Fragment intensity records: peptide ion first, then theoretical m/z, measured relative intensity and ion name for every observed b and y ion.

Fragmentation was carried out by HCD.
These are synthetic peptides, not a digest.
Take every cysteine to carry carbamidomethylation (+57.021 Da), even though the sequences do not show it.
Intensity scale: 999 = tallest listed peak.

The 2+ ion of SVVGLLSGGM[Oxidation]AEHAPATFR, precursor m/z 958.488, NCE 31
<pre>
175.12  118 <y1+>
187.11  296 <b2+>
286.18  73 <b3+>
322.19  72 <y2+>
343.20  425 <b4+>
423.24  57 <y3+>
456.28  215 <b5+>
494.27  29 <y4+>
569.37  49 <b6+>
591.32  999 <y5+>
602.28  33 <y11++>
630.79  58 <y12++>
656.40  22 <b7+>
662.36  396 <y6+>
674.31  191 <y13++>
730.85  160 <y14++>
770.44  25 <b9+>
787.39  49 <y15++>
799.42  367 <y7+>
815.90  222 <y16++>
865.44  209 <y17++>
917.48  67 <b10+>
928.46  183 <y8+>
999.50  200 <y9+>
1146.54  49 <y10+>
1203.56  67 <y11+>
1254.61  82 <b13+>
1260.58  275 <y12+>
1325.65  113 <b14+>
1347.61  452 <y13+>
1460.70  241 <y14+>
1573.78  42 <y15+>
1630.80  68 <y16+>
</pre>

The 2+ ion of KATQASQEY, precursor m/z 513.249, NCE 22
<pre>
182.08  758 <y1+>
200.14  48 <b2+>
301.19  52 <b3+>
311.12  149 <y2+>
358.19  39 <b7++>
422.71  323 <b8++>
429.25  83 <b4+>
439.18  54 <y3+>
500.28  231 <b5+>
526.21  79 <y4+>
587.31  161 <b6+>
597.25  65 <y5+>
715.37  464 <b7+>
725.31  33 <y6+>
844.42  999 <b8+>
</pre>

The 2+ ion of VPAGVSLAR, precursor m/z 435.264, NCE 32
<pre>
175.12  68 <y1+>
197.13  106 <b2+>
246.16  18 <y2+>
268.17  17 <b3+>
273.17  2 <y5++>
325.19  79 <b4+>
337.20  3 <y7++>
359.24  28 <y3+>
385.73  864 <y8++>
424.26  6 <b5+>
446.27  269 <y4+>
511.29  2 <b6+>
545.34  73 <y5+>
602.36  765 <y6+>
673.40  999 <y7+>
770.45  249 <y8+>
</pre>

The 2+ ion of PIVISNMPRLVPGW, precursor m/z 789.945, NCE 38
<pre>
205.10  715 <y1+>
211.14  999 <b2+>
262.12  236 <y2+>
310.21  405 <b3+>
359.17  313 <y3+>
824.48  188 <y7+>
1069.56  171 <y9+>
1156.59  348 <y10+>
1269.68  306 <y11+>
1368.75  291 <y12+>
</pre>

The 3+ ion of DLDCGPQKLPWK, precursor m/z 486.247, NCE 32
<pre>
147.11  999 <y1+>
229.12  316 <b2+>
333.19  260 <y2+>
430.24  925 <y3+>
448.77  174 <y7++>
477.28  315 <y8++>
543.33  203 <y4+>
557.30  488 <y9++>
614.81  997 <y10++>
786.31  18 <b7+>
953.56  160 <y8+>
</pre>

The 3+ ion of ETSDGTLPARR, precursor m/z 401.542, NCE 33
<pre>
175.12  261 <y1+>
231.10  19 <b2+>
250.16  220 <y4++>
306.70  99 <y5++>
357.22  67 <y6++>
385.74  999 <y7++>
443.25  352 <y8++>
486.76  482 <y9++>
499.31  226 <y4+>
537.29  92 <y10++>
612.39  27 <y5+>
</pre>

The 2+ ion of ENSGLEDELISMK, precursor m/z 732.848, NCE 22
<pre>
147.11  108 <y1+>
244.09  203 <b2+>
278.15  102 <y2+>
331.12  76 <b3+>
365.19  960 <y3+>
388.15  30 <b4+>
478.27  223 <y4+>
501.23  121 <b5+>
539.28  12 <y9++>
567.79  25 <y10++>
591.35  115 <y5+>
611.31  154 <y11++>
630.27  51 <b6+>
668.33  61 <y12++>
720.40  102 <y6+>
745.30  16 <b7+>
835.42  524 <y7+>
874.34  12 <b8+>
964.47  999 <y8+>
987.43  43 <b9+>
1077.55  160 <y9+>
1100.51  98 <b10+>
1134.57  263 <y10+>
1221.60  341 <y11+>
</pre>

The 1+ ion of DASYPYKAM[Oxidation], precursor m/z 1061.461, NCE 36
<pre>
166.05  58 <y1+>
187.07  120 <b2+>
237.09  101 <y2+>
274.10  332 <b3+>
365.19  727 <y3+>
437.17  79 <b4+>
528.25  122 <y4+>
534.22  112 <b5+>
625.30  999 <y5+>
697.28  26 <b6+>
788.36  97 <y6+>
825.38  29 <b7+>
875.40  25 <y7+>
896.41  232 <b8+>
946.43  21 <y8+>
</pre>

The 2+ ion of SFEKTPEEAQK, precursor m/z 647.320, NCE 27
<pre>
147.11  167 <y1+>
235.11  421 <b2+>
275.17  80 <y2+>
297.15  6 <b5++>
346.21  167 <y3+>
364.15  223 <b3+>
465.75  182 <y8++>
474.72  32 <b8++>
475.25  119 <y4+>
492.25  193 <b4+>
510.24  47 <b9++>
530.27  316 <y9++>
574.27  18 <b10++>
593.29  428 <b5+>
603.80  123 <y10++>
604.29  92 <y5+>
690.35  9 <b6+>
701.35  999 <y6+>
802.39  755 <y7+>
819.39  54 <b7+>
930.49  307 <y8+>
948.43  79 <b8+>
1019.47  74 <b9+>
1059.53  204 <y9+>
1147.53  104 <b10+>
</pre>

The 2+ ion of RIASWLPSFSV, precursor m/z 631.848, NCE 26
<pre>
118.09  57 <y1+>
205.12  392 <y2+>
352.19  69 <y3+>
364.22  46 <b6++>
412.74  24 <b7++>
428.26  19 <b4+>
456.26  33 <b8++>
529.79  17 <b9++>
536.27  504 <y5+>
573.31  81 <b10++>
614.34  148 <b5+>
649.36  45 <y6+>
727.42  999 <b6+>
911.51  193 <b8+>
1058.58  453 <b9+>
1145.61  70 <b10+>
</pre>

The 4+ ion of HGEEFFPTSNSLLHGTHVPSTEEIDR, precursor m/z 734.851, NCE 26
<pre>
175.12  80 <y1+>
195.09  42 <b2+>
290.15  10 <y2+>
324.13  16 <b3+>
374.16  17 <b6++>
381.69  5 <y6++>
403.23  20 <y3+>
422.68  23 <b7++>
453.17  38 <b4+>
473.21  31 <b8++>
473.73  998 <y8++>
493.24  14 <y13+++>
523.26  65 <y9++>
530.93  9 <y14+++>
532.27  44 <y4+>
568.63  7 <y15+++>
591.79  6 <y10++>
597.64  12 <y16+++>
600.24  213 <b5+>
617.26  56 <b11++>
631.30  373 <b17+++>
635.65  17 <y17+++>
642.31  10 <y11++>
661.32  34 <y5+>
664.32  311 <b18+++>
664.66  348 <y18+++>
670.83  59 <y12++>
696.67  8 <b19+++>
725.68  23 <b20+++>
730.35  257 <b13++>
730.70  299 <y20+++>
739.36  149 <y13++>
747.31  390 <b6+>
762.36  63 <y6+>
779.72  35 <y21+++>
795.90  128 <y14++>
798.88  17 <b14++>
802.38  16 <b22+++>
827.39  7 <b15++>
828.74  6 <y22+++>
844.36  6 <b7+>
845.39  16 <b23+++>
849.39  84 <y7+>
852.44  69 <y15++>
877.91  62 <b16++>
895.96  69 <y16++>
914.77  6 <y24+++>
921.43  23 <b25+++>
933.78  28 <y25+++>
945.41  29 <b8+>
946.44  999 <b17++>
946.45  999 <y8+>
952.98  82 <y17++>
995.97  397 <b18++>
996.49  508 <y18++>
1032.44  15 <b9+>
1045.52  18 <y9+>
1047.02  59 <y19++>
1088.02  9 <b20++>
1095.54  175 <y20++>
1169.08  7 <y21++>
1182.57  6 <y10+>
1233.52  9 <b11+>
1340.64  7 <y12+>
1346.60  10 <b12+>
1459.69  11 <b13+>
</pre>